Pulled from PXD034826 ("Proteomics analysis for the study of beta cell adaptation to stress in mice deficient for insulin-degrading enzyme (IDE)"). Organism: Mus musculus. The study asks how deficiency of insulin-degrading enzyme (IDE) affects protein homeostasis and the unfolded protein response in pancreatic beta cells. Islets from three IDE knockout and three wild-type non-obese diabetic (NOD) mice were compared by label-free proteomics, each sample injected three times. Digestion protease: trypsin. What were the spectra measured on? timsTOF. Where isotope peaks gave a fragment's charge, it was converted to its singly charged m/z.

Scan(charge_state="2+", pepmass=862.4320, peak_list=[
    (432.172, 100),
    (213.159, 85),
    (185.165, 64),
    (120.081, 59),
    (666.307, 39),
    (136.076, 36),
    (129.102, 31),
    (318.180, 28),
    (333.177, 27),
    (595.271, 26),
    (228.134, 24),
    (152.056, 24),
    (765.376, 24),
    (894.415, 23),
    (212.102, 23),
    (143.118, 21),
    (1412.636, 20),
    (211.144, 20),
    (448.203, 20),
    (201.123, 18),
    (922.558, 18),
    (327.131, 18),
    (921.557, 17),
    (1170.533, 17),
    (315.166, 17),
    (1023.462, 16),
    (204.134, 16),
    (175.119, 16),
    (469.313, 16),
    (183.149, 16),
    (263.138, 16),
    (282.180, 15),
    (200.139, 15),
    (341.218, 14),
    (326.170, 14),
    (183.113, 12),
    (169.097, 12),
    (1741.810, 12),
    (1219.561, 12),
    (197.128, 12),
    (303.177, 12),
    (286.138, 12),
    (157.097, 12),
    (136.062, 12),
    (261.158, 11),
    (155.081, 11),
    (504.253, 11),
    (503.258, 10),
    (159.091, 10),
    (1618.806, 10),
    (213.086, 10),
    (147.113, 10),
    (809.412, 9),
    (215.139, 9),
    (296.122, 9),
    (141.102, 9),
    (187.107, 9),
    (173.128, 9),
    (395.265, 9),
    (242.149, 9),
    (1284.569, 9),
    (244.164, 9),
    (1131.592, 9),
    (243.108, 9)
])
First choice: VLVGANFEEVAFDE(+57.02)K
Probability correct: 60%
Alternative assignments: VLVGANFEEVAFDEK(+57.02) (15%)
Localization is not certain.
Measured neutral mass: 1722.849 Da
Identified fragments, assuming the first: 213.16 b2; 185.17 a2; 120.08 F immonium; 666.31 y5; 129.10 y1-H2O; 318.18 int(VAF); 333.18 y2; 595.27 y4; 228.13 int(VGA); 765.38 y6; 894.42 y7; 1412.64 y12; 448.20 y3; 1170.53 y9; 315.17 y2-H2O; 1023.46 y8; 341.22 int(LVGA); 147.11 y1; 1284.57 y10; 243.11 int(GAN)